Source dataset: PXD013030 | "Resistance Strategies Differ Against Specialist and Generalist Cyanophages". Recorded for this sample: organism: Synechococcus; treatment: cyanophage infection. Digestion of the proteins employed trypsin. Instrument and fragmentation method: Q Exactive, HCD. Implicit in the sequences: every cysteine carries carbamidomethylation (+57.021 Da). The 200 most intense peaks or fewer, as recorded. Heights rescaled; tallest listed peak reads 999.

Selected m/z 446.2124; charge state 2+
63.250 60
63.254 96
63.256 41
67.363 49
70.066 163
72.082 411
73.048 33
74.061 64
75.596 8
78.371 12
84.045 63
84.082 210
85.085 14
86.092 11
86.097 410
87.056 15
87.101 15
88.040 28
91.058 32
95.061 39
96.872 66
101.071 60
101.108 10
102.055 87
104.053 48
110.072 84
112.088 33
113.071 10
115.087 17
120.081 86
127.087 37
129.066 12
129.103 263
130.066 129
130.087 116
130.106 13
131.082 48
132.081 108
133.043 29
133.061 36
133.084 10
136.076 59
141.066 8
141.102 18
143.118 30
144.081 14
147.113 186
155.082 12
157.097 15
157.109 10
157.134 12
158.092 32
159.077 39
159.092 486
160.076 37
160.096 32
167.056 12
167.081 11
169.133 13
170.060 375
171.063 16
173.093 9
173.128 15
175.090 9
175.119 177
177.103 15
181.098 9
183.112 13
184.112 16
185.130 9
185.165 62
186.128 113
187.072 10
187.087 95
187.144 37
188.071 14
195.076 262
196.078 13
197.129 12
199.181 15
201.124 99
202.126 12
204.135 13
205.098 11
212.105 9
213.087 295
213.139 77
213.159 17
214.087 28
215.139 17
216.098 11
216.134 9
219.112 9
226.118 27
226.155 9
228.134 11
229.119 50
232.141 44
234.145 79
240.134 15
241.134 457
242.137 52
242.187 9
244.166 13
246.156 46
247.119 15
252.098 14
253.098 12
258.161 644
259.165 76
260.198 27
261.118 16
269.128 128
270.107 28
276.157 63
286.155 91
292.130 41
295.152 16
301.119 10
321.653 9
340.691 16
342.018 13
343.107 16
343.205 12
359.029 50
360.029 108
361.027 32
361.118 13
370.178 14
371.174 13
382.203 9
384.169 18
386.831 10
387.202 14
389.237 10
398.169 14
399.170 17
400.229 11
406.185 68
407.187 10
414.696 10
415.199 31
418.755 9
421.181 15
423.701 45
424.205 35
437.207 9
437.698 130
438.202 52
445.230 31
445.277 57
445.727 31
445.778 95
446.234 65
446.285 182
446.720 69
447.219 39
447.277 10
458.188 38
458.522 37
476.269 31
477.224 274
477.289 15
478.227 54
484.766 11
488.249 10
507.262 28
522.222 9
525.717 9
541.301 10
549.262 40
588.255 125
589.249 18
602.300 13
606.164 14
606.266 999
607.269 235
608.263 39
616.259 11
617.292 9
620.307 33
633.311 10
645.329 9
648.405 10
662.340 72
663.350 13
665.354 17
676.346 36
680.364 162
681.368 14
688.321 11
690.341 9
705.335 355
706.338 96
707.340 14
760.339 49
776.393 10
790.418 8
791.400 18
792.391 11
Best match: WVEACAR
Probability: 0.99
Modifications: only the fixed ones
Elemental formula: C38H58N12O11S
Calculated monoisotopic mass: 890.4069 Da
Intensity explained: 38%
Residues whose order the peaks leave open: none
Fragment ions:
ion	m/z
imm V	72.082
imm E-H2O	84.045
imm E	102.055
imm R-NH3	112.088
imm C(cam)	133.043
y(1)-H2O	157.109
y(1)-NH3	158.092
imm W	159.092
imm W isotope	160.096
y(1)	175.119
y(2)	246.156
a(2)	258.161
a(2) isotope	259.165
b(2)	286.155
int. EAC-H2O	343.107
int. EAC	361.118
a(3)	387.202
y(3)	406.185
y(3) isotope	407.187
b(3)	415.199
precursor-H2O++	437.207
precursor-NH3++	437.698
precursor-NH3++ isotope	438.202
y(4)	477.224
y(4) isotope	478.227
y(5)-H2O	588.255
y(5)	606.266
y(5) isotope	607.269
y(6)	705.335
y(6) isotope	706.338
y(6) 2nd isotope	707.340